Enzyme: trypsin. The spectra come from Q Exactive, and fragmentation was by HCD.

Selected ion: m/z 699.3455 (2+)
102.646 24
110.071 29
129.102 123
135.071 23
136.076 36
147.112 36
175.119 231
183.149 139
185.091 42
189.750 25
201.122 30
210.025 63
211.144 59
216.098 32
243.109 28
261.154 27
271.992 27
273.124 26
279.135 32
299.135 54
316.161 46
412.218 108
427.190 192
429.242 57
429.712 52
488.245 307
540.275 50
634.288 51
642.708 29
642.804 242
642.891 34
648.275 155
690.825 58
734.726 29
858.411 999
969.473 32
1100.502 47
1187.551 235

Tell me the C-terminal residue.
R, arginine.

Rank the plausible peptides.
LPSNQPLC[Carbamidomethyl]PTDR
Match confidence: firm, 99%

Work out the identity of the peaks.
175.119 y1, 183.149 a2, 185.091 int PS, 211.144 b2, 243.109 int NQ, 299.135 int PSN, 412.218 b4, 427.190 int PSNQ, 429.712 y7²⁺, 488.245 y4, 540.275 b5, 634.288 y11-NH3²⁺, 642.804 y11²⁺, 648.275 y5, 690.825 precursor-NH3²⁺, 858.411 y7, 1100.502 y9, 1187.551 y10

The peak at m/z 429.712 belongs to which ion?
The peak at m/z 429.712 comes from y7²⁺, that is, the last 7 residues (PLCPTDR), charge 2+.

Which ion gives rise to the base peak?
It is y7 at m/z 858.411: the last 7 residues (PLCPTDR), charge 1+.

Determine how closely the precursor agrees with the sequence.
Using the theoretical m/z of 699.3457, one obtains an error of -0.3 ppm.

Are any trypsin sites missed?
Missed sites: 0.